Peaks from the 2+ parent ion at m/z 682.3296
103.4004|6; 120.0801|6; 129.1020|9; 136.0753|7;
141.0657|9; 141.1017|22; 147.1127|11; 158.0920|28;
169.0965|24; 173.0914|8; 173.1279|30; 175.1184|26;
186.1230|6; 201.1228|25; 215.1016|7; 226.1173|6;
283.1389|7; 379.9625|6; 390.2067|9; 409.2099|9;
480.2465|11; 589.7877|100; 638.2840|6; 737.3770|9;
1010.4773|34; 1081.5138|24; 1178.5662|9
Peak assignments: y1 +K = 147.1127, y3 +M[Dioxidation]V = 409.2099, y4 +A = 480.2465, y7 +SAV = 737.3770, y10 +GSE = 1010.4773, y11 +A = 1081.5138, y12 +P = 1178.5662, y12++ = 589.7877, b3 +NAP = 283.1389, y1-H2O = 129.1020, a2 = 158.0920, internal-AP-CO = 141.1017, internal-AP = 169.0965, internal-PAG = 226.1173
Ranked matches:
#1 NAPAGSESAVAM[Dioxidation]VK: probable, 85%
#2 something else: outside chance, 15%
Modifications: dioxidation on M12 | Monoisotopic mass: 1362.6449 Da | Mass error: -0.2 ppm | Bond coverage: 7 of 13 | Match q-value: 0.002

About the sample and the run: Peptides were produced with trypsin as the protease. The peptides were measured on Q Exactive HF.